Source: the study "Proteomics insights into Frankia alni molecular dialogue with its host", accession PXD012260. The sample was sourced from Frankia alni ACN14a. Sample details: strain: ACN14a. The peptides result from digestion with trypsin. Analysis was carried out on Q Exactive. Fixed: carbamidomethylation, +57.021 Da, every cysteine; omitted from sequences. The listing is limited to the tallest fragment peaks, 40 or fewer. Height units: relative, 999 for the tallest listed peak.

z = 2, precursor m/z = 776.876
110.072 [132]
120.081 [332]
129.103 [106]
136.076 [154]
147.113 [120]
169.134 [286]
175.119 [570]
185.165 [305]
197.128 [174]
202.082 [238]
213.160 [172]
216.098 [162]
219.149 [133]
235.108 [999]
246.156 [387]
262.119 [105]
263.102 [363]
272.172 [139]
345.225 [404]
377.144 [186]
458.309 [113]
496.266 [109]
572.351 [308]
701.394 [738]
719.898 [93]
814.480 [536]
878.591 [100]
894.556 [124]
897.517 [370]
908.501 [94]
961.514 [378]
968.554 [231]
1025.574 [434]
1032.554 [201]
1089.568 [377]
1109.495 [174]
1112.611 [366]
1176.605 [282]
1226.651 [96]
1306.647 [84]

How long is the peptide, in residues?
Residues: 14.

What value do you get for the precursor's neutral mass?
The m/z less the proton mass (1.00728), all multiplied by 2, is 1551.737 Da.

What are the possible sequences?
DFNSGAM[+15.9949]IENIVAR
How sure: very high

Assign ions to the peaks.
  235.108 a2
  701.394 y6
  175.119 y1
  814.480 y7
  1025.574 y10-CH4SO
  345.225 y3
  246.156 y2
  961.514 y8
  1089.568 y10
  897.517 y8-CH4SO
  1112.611 y11-CH4SO
  263.102 b2
  120.081 imm(F)
  572.351 y5
  185.165 internal-IV-CO
  1176.605 y11
  202.082 internal-NS
  968.554 y9-CH4SO
  1032.554 y9
  377.144 b3
  213.160 internal-IV
  216.098 internal-SGA
  458.309 y4
  262.119 internal-FN
  1226.651 y12-CH4SO

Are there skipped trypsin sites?
Count: 0.